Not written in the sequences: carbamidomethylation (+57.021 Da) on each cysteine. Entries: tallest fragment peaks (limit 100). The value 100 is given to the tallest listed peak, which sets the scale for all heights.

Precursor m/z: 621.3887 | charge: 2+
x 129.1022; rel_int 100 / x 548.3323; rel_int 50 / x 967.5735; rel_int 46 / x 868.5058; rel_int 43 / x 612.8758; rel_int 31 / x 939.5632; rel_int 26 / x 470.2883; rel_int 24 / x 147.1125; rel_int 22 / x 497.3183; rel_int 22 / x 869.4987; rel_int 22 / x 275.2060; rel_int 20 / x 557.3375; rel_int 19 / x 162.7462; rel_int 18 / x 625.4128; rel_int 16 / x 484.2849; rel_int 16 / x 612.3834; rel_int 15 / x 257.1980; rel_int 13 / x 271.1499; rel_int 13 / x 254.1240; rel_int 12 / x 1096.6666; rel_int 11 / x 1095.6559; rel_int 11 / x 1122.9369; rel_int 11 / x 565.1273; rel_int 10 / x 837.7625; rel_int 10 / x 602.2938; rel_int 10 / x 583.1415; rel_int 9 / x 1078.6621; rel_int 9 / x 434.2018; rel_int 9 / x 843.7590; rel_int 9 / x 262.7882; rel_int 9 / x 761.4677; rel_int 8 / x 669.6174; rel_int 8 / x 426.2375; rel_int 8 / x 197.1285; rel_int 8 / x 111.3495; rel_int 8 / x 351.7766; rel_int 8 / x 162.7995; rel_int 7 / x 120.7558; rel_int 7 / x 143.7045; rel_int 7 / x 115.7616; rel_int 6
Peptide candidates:
1. NRIIKNEVKK 0.99
Mods: none
Molecular formula: C54H100N18O15
Mass error: +1.0 ppm
Explained intensity: 67%
Cleavages seen: 6 of 9
Organism: Homo sapiens
Observed mass: 1240.763 Da
Fragment ions: 129.1022 (y1-H2O), 147.1125 (y1), 254.1240 (b2-NH3), 257.1980 (y2-H2O), 271.1499 (b2), 275.2060 (y2), 426.2375 (b7-NH3++), 484.2849 (b8++), 497.3183 (b4), 548.3323 (b9++), 612.3834 (precursor-H2O++), 612.8758 (precursor-NH3++), 625.4128 (b5), 868.5058 (b7), 939.5632 (a8), 967.5735 (b8), 1095.6559 (b9), 1096.6666 (b9 M+1)

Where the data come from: The specimen is from Homo sapiens. Digestion enzyme: trypsin. MS instrument: Orbitrap Exploris 240 | fragmentation: HCD.